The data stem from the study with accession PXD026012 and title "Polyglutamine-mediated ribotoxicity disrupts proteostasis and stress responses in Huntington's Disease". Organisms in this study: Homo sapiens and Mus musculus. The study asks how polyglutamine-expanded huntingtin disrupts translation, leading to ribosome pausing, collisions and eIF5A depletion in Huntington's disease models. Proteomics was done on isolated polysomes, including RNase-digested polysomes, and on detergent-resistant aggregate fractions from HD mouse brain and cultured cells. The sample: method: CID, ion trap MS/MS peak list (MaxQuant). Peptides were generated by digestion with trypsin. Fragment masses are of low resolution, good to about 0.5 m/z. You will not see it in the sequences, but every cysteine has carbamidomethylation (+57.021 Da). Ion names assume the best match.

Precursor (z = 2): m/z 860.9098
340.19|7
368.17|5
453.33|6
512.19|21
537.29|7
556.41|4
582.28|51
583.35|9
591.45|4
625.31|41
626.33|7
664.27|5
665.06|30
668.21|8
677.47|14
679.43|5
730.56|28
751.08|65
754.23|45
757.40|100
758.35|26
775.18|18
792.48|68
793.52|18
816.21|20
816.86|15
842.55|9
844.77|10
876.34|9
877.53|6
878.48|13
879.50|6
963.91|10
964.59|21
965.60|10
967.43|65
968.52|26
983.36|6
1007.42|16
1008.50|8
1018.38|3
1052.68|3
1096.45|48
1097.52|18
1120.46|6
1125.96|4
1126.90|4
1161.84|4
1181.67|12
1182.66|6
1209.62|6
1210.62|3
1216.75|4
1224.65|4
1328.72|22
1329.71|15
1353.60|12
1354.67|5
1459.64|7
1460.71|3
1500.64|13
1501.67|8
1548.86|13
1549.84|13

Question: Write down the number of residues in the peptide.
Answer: Residue count: 14.

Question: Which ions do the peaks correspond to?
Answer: 368.17 (y3); 512.19 (b4); 625.31 (b5); 626.33 (b5 isotope); 754.23 (b6); 757.40 (y6); 758.35 (y6 isotope); 964.59 (b8); 965.60 (b8 isotope); 967.43 (y8); 968.52 (y8 isotope); 1096.45 (y9); 1097.52 (y9 isotope); 1209.62 (y10); 1210.62 (y10 isotope); 1224.65 (b10); 1353.60 (b11); 1354.67 (b11 isotope); 1500.64 (b12); 1501.67 (b12 isotope); 1548.86 (y13); 1549.84 (y13 isotope)

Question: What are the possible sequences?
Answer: [Carbamyl]-EPELLEPIPYEFMA
ID confidence: 0.90

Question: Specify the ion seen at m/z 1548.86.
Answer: The ion y13 gives the peak at m/z 1548.86; it corresponds to the last 13 residues (PELLEPIPYEFMA), charge 1+.

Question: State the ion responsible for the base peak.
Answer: Identity of m/z 757.40: y6 - the last 6 residues (PYEFMA), charge 1+.